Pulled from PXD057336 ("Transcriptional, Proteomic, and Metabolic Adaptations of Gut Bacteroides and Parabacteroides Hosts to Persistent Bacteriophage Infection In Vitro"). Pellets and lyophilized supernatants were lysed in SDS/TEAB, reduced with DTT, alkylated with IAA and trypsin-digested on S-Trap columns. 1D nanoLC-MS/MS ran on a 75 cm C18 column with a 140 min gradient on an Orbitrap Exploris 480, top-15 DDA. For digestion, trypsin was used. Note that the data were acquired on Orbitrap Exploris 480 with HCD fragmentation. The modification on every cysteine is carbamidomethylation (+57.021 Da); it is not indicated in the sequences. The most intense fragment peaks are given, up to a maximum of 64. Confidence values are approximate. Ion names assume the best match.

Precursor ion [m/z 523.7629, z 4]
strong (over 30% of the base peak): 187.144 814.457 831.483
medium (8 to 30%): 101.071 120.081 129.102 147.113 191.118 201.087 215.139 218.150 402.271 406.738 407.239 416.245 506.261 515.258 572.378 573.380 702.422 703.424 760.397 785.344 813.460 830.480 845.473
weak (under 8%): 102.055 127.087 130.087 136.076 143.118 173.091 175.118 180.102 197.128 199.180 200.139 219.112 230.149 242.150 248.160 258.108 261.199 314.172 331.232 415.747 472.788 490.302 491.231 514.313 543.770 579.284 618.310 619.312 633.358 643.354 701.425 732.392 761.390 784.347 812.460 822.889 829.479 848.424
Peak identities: 101.071 imm Q, 102.055 imm E, 120.081 imm F, 175.118 y1, 191.118 a2, 219.112 b2, 515.258 y8++, 543.770 y9++, 579.284 y10++, 822.889 y14++
Best match: AFTKPFNEAGIQTHM[+15.9949]LDR - fairly confident
Molecular formula: C92H142N26O28S
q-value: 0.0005
Observed mass: 2091.022 Da
Stretches of unproven order: A1-F2, T3-K4, P5-E8, I11-D17
Likely interfering peptide: TLQEGIALAK [z=2] - 147.113 y1, 215.139 b2, 218.150 y2, 331.232 y3, 402.271 y4, 572.378 y6, 829.479 y8